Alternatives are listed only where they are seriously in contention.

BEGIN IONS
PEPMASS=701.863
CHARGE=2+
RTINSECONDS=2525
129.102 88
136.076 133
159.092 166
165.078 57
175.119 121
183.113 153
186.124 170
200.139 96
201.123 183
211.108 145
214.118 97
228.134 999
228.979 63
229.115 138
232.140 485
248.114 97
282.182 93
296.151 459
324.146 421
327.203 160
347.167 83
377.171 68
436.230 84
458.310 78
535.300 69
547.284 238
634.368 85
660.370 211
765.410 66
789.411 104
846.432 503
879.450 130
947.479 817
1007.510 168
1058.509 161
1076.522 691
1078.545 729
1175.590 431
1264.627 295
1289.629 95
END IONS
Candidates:
  INVETGEITVN(+0.98)GR (prob. 99%)
Calculated mass: 1401.7100 Da
Intensity explained: 63%
Backbone bonds with an ion: 11 of 12
Measured neutral mass: 1401.711 Da
Ion assignments:
175.119,y(1)
183.113,internal TV-H2O
186.124,internal NV-CO
200.139,a(2)
201.123,internal TV
211.108,b(2)-NH3
214.118,internal NV
228.134,b(2)
232.140,y(2)
327.203,b(3)
347.167,y(3)
547.284,y(5)
660.370,y(6)
789.411,y(7)
846.432,y(8)
947.479,y(9)
1058.509,y(10)-H2O
1076.522,y(10)
1175.590,y(11)
1289.629,y(12)

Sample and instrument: Recorded for this sample: organism: Metallosphaera javensis; material: whole cells; treatment: none (host monoculture). The digest was prepared with trypsin. These are HCD spectra acquired on Orbitrap Exploris 480.